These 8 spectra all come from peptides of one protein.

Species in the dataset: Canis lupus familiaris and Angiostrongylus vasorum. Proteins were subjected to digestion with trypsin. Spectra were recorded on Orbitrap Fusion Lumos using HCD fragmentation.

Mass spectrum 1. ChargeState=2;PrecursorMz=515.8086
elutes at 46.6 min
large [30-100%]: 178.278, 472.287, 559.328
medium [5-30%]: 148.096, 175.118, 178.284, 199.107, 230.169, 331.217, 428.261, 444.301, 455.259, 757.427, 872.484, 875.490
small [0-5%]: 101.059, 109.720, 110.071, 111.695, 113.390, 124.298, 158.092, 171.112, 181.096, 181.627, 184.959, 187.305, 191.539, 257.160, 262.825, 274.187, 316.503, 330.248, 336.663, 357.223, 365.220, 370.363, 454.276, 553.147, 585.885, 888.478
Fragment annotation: [(158.09, "y1-NH3"), (171.11, "internal PT-CO"), (175.12, "y1"), (181.10, "internal PT-H2O"), (199.11, "internal PT"), (230.17, "whole tag"), (257.16, "y2-NH3"), (274.19, "y2"), (331.22, "b1"), (357.22, "y3-H2O"), (444.30, "b2"), (454.28, "y4-H2O"), (455.26, "y4-NH3"), (472.29, "y4"), (559.33, "b3"), (757.43, "b5")]
Possible sequences:
* (+229.16)-TIDPTVR (0.98)

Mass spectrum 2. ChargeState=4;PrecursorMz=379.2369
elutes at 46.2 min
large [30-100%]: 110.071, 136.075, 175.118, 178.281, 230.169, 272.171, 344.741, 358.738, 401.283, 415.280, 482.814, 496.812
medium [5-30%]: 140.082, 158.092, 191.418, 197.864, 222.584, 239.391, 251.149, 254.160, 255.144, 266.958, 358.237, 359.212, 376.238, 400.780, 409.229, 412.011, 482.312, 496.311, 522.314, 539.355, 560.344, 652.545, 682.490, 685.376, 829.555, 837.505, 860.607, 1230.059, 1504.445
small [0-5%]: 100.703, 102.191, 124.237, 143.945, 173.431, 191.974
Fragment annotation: [(110.07, "immonium H"), (136.08, "immonium Y"), (158.09, "y1-NH3"), (175.12, "y1"), (230.17, "whole tag"), (251.15, "internal IH"), (254.16, "y2-H2O"), (255.14, "y2-NH3"), (272.17, "y2"), (358.74, "b2 2+"), (359.21, "b1"), (409.23, "y3"), (415.28, "b3 2+"), (496.81, "b4 2+"), (522.31, "y4"), (685.38, "y5"), (829.56, "b3")]
Possible sequences:
* (+229.16)-EK(+229.16)IYIHPR (0.99)

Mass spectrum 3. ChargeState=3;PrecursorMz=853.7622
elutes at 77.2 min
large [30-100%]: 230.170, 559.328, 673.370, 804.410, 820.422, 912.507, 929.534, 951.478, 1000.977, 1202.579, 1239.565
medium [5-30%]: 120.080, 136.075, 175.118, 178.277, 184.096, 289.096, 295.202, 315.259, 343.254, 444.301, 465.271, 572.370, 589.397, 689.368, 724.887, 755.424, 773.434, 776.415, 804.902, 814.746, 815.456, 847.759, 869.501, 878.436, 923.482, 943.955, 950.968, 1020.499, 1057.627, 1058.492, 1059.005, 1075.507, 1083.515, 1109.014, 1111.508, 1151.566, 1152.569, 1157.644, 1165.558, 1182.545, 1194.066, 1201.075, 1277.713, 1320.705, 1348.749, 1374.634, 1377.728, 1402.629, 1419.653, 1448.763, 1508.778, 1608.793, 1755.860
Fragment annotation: [(120.08, "immonium F"), (136.08, "immonium Y"), (175.12, "y1"), (230.17, "whole tag"), (289.10, "internal C(+57.02)AG"), (295.20, "y3 2+"), (315.26, "a1"), (343.25, "b1"), (444.30, "b2"), (465.27, "y6 2+"), (559.33, "b3"), (572.37, "y3-NH3"), (589.40, "y3"), (673.37, "b4"), (689.37, "y9 2+"), (724.89, "y10 2+"), (755.42, "internal PNEGK(+229.16)"), (776.42, "a5"), (804.41, "b5"), (804.90, "y11 2+"), (815.46, "y5-NH3"), (847.76, "precursor-H2O 3+"), (878.44, "y12 2+"), (912.51, "y6-NH3"), (923.48, "a6"), (929.53, "y6"), (943.96, "y13 2+"), (951.48, "b6"), (1000.98, "y14 2+"), (1058.49, "y15 2+"), (1083.52, "a7"), (1109.01, "y16 2+"), (1111.51, "b7"), (1157.64, "y7"), (1182.55, "b8"), (1239.57, "b9"), (1320.71, "y8"), (1374.63, "a10"), (1377.73, "y9"), (1402.63, "b10"), (1448.76, "y10"), (1608.79, "y11"), (1755.86, "y12")]
Possible sequences:
* (+229.16)-ITDNMFC(+57.02)AGYK(+100.02)PNEGK(+229.16)R (0.90)

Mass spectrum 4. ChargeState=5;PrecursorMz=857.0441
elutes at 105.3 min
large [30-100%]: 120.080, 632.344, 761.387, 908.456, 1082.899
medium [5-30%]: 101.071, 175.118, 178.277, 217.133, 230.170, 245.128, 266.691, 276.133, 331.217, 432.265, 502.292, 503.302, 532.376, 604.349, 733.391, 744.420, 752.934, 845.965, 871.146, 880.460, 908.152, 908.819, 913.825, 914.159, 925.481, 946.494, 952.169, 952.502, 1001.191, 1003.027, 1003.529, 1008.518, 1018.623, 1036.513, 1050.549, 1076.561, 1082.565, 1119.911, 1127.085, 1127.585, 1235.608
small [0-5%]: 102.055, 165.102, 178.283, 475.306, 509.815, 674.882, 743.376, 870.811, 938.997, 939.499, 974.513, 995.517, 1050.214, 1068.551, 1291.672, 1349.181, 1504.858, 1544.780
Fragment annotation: [(101.07, "immonium Q"), (102.06, "immonium E"), (120.08, "immonium F"), (175.12, "y1"), (217.13, "internal PF-CO"), (230.17, "whole tag"), (245.13, "internal PF"), (266.69, "y2 2+"), (276.13, "internal FQ"), (331.22, "b1"), (432.27, "b2"), (475.31, "a3"), (502.29, "y10 3+"), (503.30, "b3"), (509.82, "y6 2+"), (532.38, "y2"), (604.35, "a4"), (632.34, "b4"), (733.39, "a5"), (743.38, "b5-H2O"), (744.42, "y10-NH3 2+"), (752.93, "y10 2+"), (761.39, "b5"), (845.97, "y12 2+"), (870.81, "y19 3+"), (871.15, "y19 3+ isotope"), (880.46, "a6"), (908.46, "b6"), (913.83, "y20 3+"), (914.16, "y20 3+ isotope"), (939.00, "y14 2+"), (939.50, "y14 2+ isotope"), (952.17, "y21 3+"), (952.50, "y21 3+ isotope"), (974.51, "y15 2+"), (1001.19, "y22 3+"), (1003.03, "y16 2+"), (1003.53, "y16 2+ isotope"), (1008.52, "a7"), (1018.62, "y6"), (1036.51, "b7"), (1050.21, "y23 3+"), (1050.55, "y23 3+ isotope"), (1076.56, "y17 2+"), (1082.57, "y24 3+"), (1082.90, "y24 3+ isotope"), (1127.09, "y18 2+"), (1127.59, "y18 2+ isotope"), (1504.86, "y10")]
Possible sequences:
* (+229.16)-TTAEEFQPFFN(+0.98)EK(+229.16)TFGAGEADC(+57.02)GLRPLFEK(+229.16)R (0.85)

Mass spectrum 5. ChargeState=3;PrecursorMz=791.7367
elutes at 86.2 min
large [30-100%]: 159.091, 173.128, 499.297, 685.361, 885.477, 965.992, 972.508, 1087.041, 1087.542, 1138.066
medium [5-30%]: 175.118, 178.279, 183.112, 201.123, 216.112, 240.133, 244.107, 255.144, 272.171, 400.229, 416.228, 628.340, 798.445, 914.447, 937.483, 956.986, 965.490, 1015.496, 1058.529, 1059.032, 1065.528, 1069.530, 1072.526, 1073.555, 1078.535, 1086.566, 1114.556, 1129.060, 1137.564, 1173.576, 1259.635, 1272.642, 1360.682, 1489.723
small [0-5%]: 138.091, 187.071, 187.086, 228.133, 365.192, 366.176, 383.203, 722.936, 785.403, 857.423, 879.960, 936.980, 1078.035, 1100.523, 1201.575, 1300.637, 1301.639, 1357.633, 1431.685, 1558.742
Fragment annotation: [(159.09, "immonium W"), (173.13, "a2"), (175.12, "y1"), (183.11, "b2-H2O"), (187.07, "internal GE"), (201.12, "b2"), (216.11, "internal GW-CO"), (228.13, "internal NL"), (240.13, "b3-H2O"), (244.11, "internal GW"), (255.14, "y2-NH3"), (272.17, "y2"), (383.20, "y3-NH3"), (400.23, "y3"), (499.30, "y4"), (628.34, "y5"), (685.36, "y6"), (798.45, "y7"), (879.96, "y15 2+"), (885.48, "y8"), (936.98, "y16 2+"), (937.48, "y16 2+ isotope"), (956.99, "y17-NH3 2+"), (965.49, "y17 2+"), (965.99, "y17 2+ isotope"), (972.51, "y9"), (1058.53, "y18 2+"), (1059.03, "y18 2+ isotope"), (1073.56, "y10"), (1078.04, "y19-H2O 2+"), (1078.54, "y19-NH3 2+"), (1086.57, "a10"), (1087.04, "y19 2+"), (1087.54, "y19 2+ isotope"), (1114.56, "b10"), (1129.06, "y20-NH3 2+"), (1137.56, "y20 2+"), (1259.64, "y11"), (1272.64, "a11"), (1300.64, "b11"), (1301.64, "b11 isotope"), (1360.68, "y12"), (1489.72, "y13")]
Possible sequences:
* VTGWGNLRETWTSSIGEVQPR (0.99)

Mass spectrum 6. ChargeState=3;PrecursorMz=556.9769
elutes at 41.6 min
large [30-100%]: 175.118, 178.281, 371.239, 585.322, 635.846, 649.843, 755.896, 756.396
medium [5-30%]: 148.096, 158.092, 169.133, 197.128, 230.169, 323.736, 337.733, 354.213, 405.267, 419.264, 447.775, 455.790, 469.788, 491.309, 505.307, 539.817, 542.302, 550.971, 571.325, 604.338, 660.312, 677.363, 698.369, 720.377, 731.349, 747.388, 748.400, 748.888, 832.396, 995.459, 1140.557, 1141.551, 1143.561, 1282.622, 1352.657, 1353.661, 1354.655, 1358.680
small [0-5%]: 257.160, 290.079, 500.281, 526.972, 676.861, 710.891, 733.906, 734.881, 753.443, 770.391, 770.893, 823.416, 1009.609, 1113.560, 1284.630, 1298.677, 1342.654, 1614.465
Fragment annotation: [(158.09, "y1-NH3"), (169.13, "internal PV-CO"), (175.12, "y1"), (197.13, "internal PV"), (230.17, "whole tag"), (257.16, "y2-NH3"), (290.08, "internal C(+57.02)E"), (337.73, "b2 2+"), (354.21, "y3-NH3"), (371.24, "y3"), (419.26, "b3 2+"), (469.79, "b4 2+"), (500.28, "y4"), (505.31, "b5 2+"), (550.97, "precursor-H2O 3+"), (585.32, "b6 2+"), (649.84, "b7 2+"), (660.31, "y5"), (676.86, "y9 2+"), (698.37, "b8 2+"), (731.35, "y6"), (832.40, "y7"), (995.46, "y8"), (1009.61, "b5"), (1298.68, "b7")]
Possible sequences:
* (+229.16)-SK(+229.16)YTAC(+57.02)EPVR (0.99)

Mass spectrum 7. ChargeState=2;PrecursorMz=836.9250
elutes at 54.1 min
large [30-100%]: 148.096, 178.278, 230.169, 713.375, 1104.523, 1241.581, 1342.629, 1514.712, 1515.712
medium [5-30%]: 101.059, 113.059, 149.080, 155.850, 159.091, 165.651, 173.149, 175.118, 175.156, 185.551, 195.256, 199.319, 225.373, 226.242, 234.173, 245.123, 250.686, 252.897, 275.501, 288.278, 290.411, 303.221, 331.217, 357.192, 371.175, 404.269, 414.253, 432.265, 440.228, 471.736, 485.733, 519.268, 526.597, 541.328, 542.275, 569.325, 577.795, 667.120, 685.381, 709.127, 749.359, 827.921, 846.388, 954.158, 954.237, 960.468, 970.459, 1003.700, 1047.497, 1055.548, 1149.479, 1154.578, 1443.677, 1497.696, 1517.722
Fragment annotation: [(159.09, "immonium W"), (175.12, "y1"), (230.17, "whole tag"), (245.12, "y2-NH3"), (303.22, "a1"), (331.22, "b1"), (371.18, "internal PC(+57.02)L"), (404.27, "a2"), (414.25, "b2-H2O"), (432.27, "b2"), (471.74, "y8-H2O 2+"), (485.73, "b7 2+"), (519.27, "y4"), (541.33, "a3"), (542.28, "b8 2+"), (569.33, "b3"), (577.80, "b9 2+"), (685.38, "y6-H2O"), (713.38, "b5"), (827.92, "precursor-H2O 2+"), (846.39, "y7-NH3"), (960.47, "y8"), (970.46, "b7"), (1047.50, "y9"), (1104.52, "y10"), (1154.58, "b9"), (1241.58, "y11"), (1342.63, "y12")]
Possible sequences:
* (+229.16)-TTHGSPC(+57.02)LAWASR (0.99)

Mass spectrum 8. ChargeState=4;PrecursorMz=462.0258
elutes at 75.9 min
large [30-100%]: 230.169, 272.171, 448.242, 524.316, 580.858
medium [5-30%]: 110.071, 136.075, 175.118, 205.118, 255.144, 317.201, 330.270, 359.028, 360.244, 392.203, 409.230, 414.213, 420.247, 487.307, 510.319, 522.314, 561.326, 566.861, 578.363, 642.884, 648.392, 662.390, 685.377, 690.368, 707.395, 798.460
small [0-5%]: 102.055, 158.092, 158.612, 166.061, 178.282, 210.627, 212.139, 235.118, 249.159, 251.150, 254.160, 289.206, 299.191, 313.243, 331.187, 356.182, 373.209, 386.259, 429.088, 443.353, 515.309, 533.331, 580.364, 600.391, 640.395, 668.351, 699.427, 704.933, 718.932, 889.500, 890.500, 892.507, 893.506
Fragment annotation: [(102.06, "immonium E"), (110.07, "immonium H"), (136.08, "immonium Y"), (158.09, "y1-NH3"), (175.12, "y1"), (205.12, "y3 2+"), (230.17, "whole tag"), (235.12, "internal HP"), (251.15, "internal IH"), (254.16, "y2-H2O"), (255.14, "y2-NH3"), (272.17, "y2"), (289.21, "a1"), (317.20, "b1"), (392.20, "y3-NH3"), (409.23, "y3"), (414.21, "internal YIH"), (420.25, "a2"), (448.24, "b2"), (487.31, "internal EK(+229.16)"), (515.31, "b5-H2O 2+"), (522.31, "y4"), (524.32, "b5 2+"), (533.33, "a3"), (561.33, "b3"), (578.36, "y7 2+"), (580.86, "b6 2+"), (600.39, "internal LEK(+229.16)"), (642.88, "y8 2+"), (662.39, "b7 2+"), (668.35, "y5-NH3"), (685.38, "y5"), (690.37, "b4"), (699.43, "y9 2+"), (718.93, "b8 2+"), (798.46, "y6")]
Possible sequences:
* (+229.16)-SMLEK(+229.16)IYIHPR (0.99)

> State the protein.
Prothrombin (F2, A0A8C0SEK6, Canis lupus).

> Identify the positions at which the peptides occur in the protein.
SKYTACEPVR (84-93), TIDPTVR (170-176), TTHGSPCLAWASR (228-240), TTAEEFQPFFNEKTFGAGEADCGLRPLFEKR (314-344), SMLEKIYIHPR (490-500), EKIYIHPR (493-500), VTGWGNLRETWTSSIGEVQPR (515-535), ITDNMFCAGYKPNEGKR (558-574).

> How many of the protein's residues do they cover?
110/636 residues (17%).